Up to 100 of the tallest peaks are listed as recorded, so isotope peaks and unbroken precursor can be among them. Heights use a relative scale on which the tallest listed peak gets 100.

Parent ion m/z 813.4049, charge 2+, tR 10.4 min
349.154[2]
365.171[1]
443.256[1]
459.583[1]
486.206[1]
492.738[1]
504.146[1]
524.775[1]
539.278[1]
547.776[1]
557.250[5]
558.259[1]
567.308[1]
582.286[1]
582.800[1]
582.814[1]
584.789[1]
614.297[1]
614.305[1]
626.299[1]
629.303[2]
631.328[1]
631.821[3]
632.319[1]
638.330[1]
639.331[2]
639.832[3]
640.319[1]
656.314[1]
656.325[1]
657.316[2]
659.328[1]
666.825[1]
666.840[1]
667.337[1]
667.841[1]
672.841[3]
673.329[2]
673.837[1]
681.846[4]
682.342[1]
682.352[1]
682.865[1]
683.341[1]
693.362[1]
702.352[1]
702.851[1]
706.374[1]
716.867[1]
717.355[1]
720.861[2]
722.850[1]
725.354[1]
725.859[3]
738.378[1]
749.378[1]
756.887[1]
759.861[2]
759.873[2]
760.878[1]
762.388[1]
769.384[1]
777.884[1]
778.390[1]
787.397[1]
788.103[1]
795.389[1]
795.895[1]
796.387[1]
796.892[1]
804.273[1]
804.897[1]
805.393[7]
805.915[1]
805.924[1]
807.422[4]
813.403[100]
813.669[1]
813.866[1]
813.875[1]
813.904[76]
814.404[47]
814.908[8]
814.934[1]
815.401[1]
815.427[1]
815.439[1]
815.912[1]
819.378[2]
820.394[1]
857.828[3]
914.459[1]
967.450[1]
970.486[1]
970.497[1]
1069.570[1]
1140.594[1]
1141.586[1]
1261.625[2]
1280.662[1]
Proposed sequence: NAYHAVYKQSVTSSA
Match confidence: 0.99
Alternatives: n/a
Modifications: none
Calculated monoisotopic mass: 1624.7845 Da
Precursor error: +6.6 ppm
Intensity explained: 40%
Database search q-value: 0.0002
Protein: Nck-associated protein 1 (Nckap1, P28660)
Protein's organism: Mus musculus
Assigned peaks:
* 365.17 = y4
* 807.42 = y8
* 970.49 = y9
* 1069.57 = y10
* 1140.59 = y11
* 639.33 = y12^2
* 720.86 = y13^2
* 349.15 = b3
* 486.21 = b4
* 557.25 = b5
* 656.31 = b6
* 819.38 = b7
* 1261.63 = b11
* 631.33 = b11^2
* 681.85 = b12^2
* 725.35 = b13^2
* 672.84 = b12-18^2
* 673.33 = b12-17^2
* 759.87 = b14-18^2
* 804.90 = precursor-17^2
* 813.40 = precursor^2
* 639.83 = y12^2 13C
* 673.84 = b12-17^2 13C
* 682.34 = b12^2 13C
* 682.35 = b12^2 13C

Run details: In terms of species, the sample is from Mus musculus. Recorded for this sample: material: liver; extract: endogenous peptide extract. The peptides were not produced by a protease digestion step. Which instrument? timsTOF HT.